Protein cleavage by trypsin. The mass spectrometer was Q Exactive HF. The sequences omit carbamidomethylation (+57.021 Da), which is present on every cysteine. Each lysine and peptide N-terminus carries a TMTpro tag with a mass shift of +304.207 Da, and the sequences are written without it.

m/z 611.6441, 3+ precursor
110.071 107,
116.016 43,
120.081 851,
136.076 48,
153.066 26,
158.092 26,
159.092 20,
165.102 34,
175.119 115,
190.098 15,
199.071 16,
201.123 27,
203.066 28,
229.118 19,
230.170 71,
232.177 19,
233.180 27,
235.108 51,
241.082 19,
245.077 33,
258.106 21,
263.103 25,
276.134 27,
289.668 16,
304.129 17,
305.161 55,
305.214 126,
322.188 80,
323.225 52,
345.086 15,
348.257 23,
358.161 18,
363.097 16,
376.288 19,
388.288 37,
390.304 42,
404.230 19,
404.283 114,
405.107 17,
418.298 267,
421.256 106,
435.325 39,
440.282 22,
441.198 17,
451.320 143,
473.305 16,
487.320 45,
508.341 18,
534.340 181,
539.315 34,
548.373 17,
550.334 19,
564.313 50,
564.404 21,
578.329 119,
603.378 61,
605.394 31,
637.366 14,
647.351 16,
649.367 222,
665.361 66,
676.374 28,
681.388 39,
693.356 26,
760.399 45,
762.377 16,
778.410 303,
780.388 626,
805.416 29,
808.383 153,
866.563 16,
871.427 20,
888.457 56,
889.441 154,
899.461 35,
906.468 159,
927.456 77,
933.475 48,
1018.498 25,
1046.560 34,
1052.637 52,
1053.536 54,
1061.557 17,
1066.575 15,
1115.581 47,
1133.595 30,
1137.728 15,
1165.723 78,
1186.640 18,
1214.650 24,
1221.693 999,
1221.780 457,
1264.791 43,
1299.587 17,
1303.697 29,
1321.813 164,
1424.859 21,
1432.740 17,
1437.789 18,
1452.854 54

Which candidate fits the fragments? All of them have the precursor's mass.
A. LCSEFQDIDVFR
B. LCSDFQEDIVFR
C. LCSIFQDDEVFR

It's B: LCSDFQEDIVFR.

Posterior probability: 99%
Peak identities:
120.081: F immonium
158.092: y1-NH3
175.119: y1
201.123: DI-CO internal
203.066: SD internal
229.118: DI internal
235.108: DF-CO internal
245.077: ED internal
258.106: QE internal
263.103: DF internal
276.134: FQ internal
305.161: y2-NH3
305.214: whole tag
322.188: y2
345.086: CSD-H2O internal
358.161: EDI internal
363.097: CSD internal
390.304: a1
404.230: y3-NH3
418.298: b1
421.256: y3
534.340: y4
550.334: a2
578.329: b2
637.366: a3
647.351: b3-H2O
649.367: y5
665.361: b3
760.399: y6-H2O
762.377: b4-H2O
778.410: y6
780.388: b4
888.457: y7-H2O
889.441: y7-NH3
899.461: a5
906.468: y7
927.456: b5
1053.536: y8
1299.587: b8